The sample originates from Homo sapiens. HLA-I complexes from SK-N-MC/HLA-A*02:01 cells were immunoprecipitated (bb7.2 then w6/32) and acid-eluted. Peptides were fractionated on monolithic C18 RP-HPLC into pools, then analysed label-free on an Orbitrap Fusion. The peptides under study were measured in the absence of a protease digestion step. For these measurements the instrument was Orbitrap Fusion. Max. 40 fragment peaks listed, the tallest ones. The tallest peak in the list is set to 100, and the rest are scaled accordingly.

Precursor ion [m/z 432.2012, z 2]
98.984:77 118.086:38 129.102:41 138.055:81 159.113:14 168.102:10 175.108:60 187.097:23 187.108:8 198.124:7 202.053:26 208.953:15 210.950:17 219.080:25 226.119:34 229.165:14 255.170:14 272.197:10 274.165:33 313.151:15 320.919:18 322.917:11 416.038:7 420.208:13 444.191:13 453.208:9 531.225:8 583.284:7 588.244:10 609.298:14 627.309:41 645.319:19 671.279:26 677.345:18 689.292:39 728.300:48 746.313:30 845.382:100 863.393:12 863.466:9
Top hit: AM[Oxidation]PQSGTGV
Estimated probability: 99%
Lower-ranked matches: n/a
Modified residues: oxidation on M2
Precursor error: +2.8 ppm
Share of listed intensity explained: 39%
Bond coverage: 6 of 8
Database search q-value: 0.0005
Source protein: 26S proteasome non-ATPase regulatory subunit 14 (PSMD14, O00487)
Protein's organism: Homo sapiens
Observed mass: 862.388 Da
Peak identities:
98.984 77 none
118.086 38 y(1)
129.102 41 none
138.055 81 none
159.113 14 none
168.102 10 none
175.108 60 y(2)
187.097 23 none
187.108 8 none
198.124 7 none
202.053 26 none
208.953 15 none
210.950 17 none
219.080 25 b(2)
226.119 34 none
229.165 14 none
255.170 14 none
272.197 10 none
274.165 33 none
313.151 15 internal PQS
320.919 18 none
322.917 11 none
416.038 7 none
420.208 13 y(5)
444.191 13 b(4)
453.208 9 none
531.225 8 b(5)
583.284 7 none
588.244 10 b(6)
609.298 14 none
627.309 41 y(7)-H2O
645.319 19 y(7)
671.279 26 b(7)-H2O
677.345 18 none
689.292 39 b(7)
728.300 48 b(8)-H2O
746.313 30 b(8)
845.382 100 none
863.393 12 precursor
863.466 9 none